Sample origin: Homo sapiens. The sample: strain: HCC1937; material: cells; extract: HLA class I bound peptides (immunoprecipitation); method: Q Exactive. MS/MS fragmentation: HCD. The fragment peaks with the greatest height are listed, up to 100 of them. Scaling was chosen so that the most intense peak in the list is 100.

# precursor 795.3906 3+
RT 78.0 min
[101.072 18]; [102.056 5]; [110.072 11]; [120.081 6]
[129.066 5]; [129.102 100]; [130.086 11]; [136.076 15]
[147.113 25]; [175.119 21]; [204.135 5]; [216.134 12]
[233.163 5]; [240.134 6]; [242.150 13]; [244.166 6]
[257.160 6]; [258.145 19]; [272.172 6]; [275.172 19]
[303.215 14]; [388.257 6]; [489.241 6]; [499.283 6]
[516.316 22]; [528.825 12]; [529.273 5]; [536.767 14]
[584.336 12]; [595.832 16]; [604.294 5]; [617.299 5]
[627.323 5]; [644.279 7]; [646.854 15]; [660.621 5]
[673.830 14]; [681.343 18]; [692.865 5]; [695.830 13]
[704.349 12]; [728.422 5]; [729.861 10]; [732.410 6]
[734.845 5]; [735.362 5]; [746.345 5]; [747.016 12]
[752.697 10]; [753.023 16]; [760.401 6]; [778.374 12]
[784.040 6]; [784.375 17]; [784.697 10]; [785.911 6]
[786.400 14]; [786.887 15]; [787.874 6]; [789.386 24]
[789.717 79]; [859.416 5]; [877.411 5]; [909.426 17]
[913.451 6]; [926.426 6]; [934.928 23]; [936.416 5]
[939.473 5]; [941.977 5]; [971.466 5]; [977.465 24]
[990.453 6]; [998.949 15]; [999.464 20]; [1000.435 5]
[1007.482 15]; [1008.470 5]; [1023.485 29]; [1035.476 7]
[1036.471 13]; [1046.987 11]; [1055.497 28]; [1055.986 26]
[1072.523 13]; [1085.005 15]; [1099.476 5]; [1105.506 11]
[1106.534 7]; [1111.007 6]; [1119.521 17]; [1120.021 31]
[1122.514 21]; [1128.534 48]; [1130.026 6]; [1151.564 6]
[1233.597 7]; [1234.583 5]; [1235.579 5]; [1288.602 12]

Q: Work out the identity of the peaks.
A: 147.11 y_1 +K, 275.17 y_2 +Q, 388.26 y_3 +L, 516.32 y_4 +Q, 909.43 y_7 +DYD, 1023.49 y_8 +N, 1151.56 y_9 +K, 704.35 y_11²⁺ +QQ, 913.45 y_14²⁺ +RFD, 1035.48 y_16²⁺ +ED, 1085.01 y_17²⁺ +V, 1128.53 y_18²⁺ +S, 216.13 b_2 +KS, 977.47 b_8, 489.24 b_8²⁺, 1105.51 b_9 +Q, 1233.60 b_10 +Q, 617.30 b_10²⁺, 681.34 b_11²⁺ +K, 877.41 b_14²⁺ +NDY, 934.93 b_15²⁺ +D, 998.95 b_16²⁺ +Q, 1055.50 b_17²⁺ +L, 1119.52 b_18²⁺ +Q, 129.10 y_1-H2O, 130.09 y_1-NH3, 257.16 y_2-H2O, 258.15 y_2-NH3, 499.28 y_4-NH3, 695.83 y_11-NH3²⁺, 1120.02 y_18-NH3²⁺, 729.86 b_12-NH3²⁺, 786.89 b_13-H2O²⁺, 926.43 b_15-NH3²⁺, 990.45 b_16-NH3²⁺, 1046.99 b_17-NH3²⁺, 1111.01 b_18-NH3²⁺, 789.39 precursor-H2O³⁺, 789.72 precursor-NH3³⁺, 242.15 internal QL, 101.07 imm Q, 102.06 imm E, 120.08 imm F, 136.08 imm Y

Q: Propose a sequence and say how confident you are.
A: KSVEDRFDQQKNDYDQLQK
Probability correct: 99%
Next best: none found